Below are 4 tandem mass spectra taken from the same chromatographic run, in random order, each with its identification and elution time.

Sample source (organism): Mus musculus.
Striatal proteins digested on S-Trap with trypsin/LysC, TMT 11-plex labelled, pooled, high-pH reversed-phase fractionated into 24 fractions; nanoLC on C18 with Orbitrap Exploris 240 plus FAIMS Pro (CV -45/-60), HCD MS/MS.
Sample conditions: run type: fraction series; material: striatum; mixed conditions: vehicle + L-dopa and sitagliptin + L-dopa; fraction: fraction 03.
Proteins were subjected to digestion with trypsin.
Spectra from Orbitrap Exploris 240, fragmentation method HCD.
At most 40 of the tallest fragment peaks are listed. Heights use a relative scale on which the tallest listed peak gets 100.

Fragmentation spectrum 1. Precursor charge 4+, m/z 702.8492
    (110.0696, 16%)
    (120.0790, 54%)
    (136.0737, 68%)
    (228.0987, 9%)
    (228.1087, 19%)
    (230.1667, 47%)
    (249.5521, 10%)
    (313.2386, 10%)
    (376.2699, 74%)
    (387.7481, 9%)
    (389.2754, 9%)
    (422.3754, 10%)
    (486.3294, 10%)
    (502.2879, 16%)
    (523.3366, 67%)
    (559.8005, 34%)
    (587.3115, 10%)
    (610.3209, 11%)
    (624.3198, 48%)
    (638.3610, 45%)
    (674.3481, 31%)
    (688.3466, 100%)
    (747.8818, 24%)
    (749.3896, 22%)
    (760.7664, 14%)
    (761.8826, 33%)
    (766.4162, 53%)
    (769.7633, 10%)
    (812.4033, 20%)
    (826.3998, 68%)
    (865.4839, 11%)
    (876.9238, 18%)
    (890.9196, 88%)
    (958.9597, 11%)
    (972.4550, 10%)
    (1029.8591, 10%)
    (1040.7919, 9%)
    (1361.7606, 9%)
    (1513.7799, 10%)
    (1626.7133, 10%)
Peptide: [+229.1629]-ADETK[+229.1629]DEQFEEYVQN[+0.9840]FK[+229.1629], 0.99
Annotation:
  120.0790 F immonium
  136.0737 Y immonium
  230.1667 tag ion
  376.2699 y1
  502.2879 b5^2
  523.3366 y2
  559.8005 b6^2
  624.3198 b7^2
  638.3610 y3
  688.3466 b8^2
  749.3896 y4-17
  761.8826 b9^2
  766.4162 y4
  826.3998 b10^2
  865.4839 y5
  890.9196 b11^2
  972.4550 b12^2
Elution time: 82.8 minutes

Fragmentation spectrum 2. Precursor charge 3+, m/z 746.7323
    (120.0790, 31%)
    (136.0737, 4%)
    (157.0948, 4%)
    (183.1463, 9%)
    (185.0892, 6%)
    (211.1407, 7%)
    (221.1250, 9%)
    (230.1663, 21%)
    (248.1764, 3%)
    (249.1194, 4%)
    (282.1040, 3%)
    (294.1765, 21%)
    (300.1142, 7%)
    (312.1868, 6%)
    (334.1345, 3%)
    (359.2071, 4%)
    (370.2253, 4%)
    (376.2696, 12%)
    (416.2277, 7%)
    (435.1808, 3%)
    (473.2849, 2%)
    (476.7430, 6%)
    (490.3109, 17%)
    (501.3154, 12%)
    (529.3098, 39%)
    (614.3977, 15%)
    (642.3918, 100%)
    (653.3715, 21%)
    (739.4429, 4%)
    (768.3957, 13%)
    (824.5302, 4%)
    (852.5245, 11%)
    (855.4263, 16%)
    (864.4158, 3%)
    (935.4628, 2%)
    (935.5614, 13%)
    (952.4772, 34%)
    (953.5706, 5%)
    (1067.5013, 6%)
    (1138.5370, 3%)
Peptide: [+229.1629]-Q[+0.9840]GLLPLTFADPSDYNK[+229.1629], 0.99
Annotation:
  120.0790 F immonium
  136.0737 Y immonium
  157.0948 int(PS-28)
  183.1463 int(LP-28)
  185.0892 int(PS)
  211.1407 int(LP)
  221.1250 int(TF-28)
  230.1663 tag ion
  249.1194 int(TF)
  282.1040 int(DPS-18)
  294.1765 int(PLT-18)
  300.1142 int(DPS)
  312.1868 int(PLT)
  334.1345 int(FAD)
  359.2071 b1
  376.2696 y1
  416.2277 b2
  435.1808 int(TFAD)
  473.2849 y2-17
  476.7430 y6^2
  490.3109 y2
  501.3154 a3
  529.3098 b3
  614.3977 a4
  642.3918 b4
  653.3715 y3
  739.4429 b5
  768.3957 y4
  824.5302 a6
  852.5245 b6
  855.4263 y5
  935.5614 b7-18
  952.4772 y6
  953.5706 b7
  1067.5013 y7
  1138.5370 y8
Elution time: 106.9 minutes

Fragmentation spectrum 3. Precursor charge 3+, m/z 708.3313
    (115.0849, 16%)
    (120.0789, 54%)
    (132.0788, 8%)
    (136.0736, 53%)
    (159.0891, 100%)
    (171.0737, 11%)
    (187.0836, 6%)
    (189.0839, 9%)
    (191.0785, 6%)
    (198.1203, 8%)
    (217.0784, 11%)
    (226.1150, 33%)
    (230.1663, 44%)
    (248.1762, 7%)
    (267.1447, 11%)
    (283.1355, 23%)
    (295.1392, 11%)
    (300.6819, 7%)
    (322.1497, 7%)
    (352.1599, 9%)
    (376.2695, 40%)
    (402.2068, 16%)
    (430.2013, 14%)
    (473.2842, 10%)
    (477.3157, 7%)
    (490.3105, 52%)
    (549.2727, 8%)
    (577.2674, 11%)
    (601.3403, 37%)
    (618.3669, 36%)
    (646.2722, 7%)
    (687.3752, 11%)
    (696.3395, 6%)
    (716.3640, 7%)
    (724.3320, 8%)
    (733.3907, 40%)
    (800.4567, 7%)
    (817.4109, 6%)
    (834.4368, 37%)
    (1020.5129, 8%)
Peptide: TDPQGFFFYWTDQNK[+229.1629], 0.99
Annotation:
  120.0789 F immonium
  136.0736 Y immonium
  159.0891 W immonium
  189.0839 a2
  198.1203 int(PQ-28)
  217.0784 b2
  226.1150 int(PQ)
  230.1663 tag ion
  267.1447 int(FF-28)
  283.1355 int(PQG)
  295.1392 int(FF)
  352.1599 int(GFF)
  376.2695 y1
  430.2013 int(PQGF)
  473.2842 y2-17
  490.3105 y2
  577.2674 int(PQGFF)
  601.3403 y3-17
  618.3669 y3
  646.2722 b6
  716.3640 y4-17
  724.3320 int(PQGFFF)
  733.3907 y4
  817.4109 y5-17
  834.4368 y5
  1020.5129 y6
Elution time: 101.9 minutes

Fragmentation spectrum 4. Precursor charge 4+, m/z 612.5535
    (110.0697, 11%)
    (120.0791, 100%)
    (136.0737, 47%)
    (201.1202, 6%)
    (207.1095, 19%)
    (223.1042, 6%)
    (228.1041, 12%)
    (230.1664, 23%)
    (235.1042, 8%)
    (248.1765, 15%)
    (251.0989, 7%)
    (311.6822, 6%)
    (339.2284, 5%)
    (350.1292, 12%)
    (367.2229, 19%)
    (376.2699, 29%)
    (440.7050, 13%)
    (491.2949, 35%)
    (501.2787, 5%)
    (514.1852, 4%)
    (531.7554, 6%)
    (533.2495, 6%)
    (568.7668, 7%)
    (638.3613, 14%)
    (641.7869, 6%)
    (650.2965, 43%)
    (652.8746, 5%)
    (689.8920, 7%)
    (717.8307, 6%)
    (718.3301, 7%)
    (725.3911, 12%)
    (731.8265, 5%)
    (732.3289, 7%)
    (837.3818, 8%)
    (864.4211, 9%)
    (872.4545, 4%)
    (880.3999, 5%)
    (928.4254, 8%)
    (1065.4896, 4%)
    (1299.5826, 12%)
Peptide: YADLSHNRLNDYIFSFDK[+229.1629], 0.99
Annotation:
  110.0697 H immonium
  120.0791 F immonium
  136.0737 Y immonium
  201.1202 int(LS)
  207.1095 a2
  230.1664 tag ion
  235.1042 b2
  350.1292 b3
  376.2699 y1
  491.2949 y2
  638.3613 y3
  641.7869 b11-17^2
  650.2965 b11^2
  725.3911 y4
  731.8265 b12^2
  732.3289 b12^2 13C
  872.4545 y5
  1299.5826 b11
Elution time: 75.0 minutes